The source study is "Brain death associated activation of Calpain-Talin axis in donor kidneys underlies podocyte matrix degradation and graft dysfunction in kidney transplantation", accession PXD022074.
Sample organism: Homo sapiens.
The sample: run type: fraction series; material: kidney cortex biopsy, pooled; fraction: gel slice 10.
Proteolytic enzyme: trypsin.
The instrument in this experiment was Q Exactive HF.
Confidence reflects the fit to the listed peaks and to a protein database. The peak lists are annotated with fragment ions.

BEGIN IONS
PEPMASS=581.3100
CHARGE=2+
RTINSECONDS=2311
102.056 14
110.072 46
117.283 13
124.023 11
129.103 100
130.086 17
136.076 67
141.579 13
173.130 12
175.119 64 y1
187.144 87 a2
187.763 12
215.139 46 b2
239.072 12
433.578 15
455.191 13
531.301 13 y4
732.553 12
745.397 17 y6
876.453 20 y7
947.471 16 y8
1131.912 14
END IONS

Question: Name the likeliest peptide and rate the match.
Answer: TLAMDVMKPR
How sure: 0.99

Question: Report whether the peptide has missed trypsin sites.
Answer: No missed sites.

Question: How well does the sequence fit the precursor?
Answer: Calculated m/z: 581.3096; error: +0.7 ppm.

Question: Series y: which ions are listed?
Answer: y1, y4, y6, y7 and y8.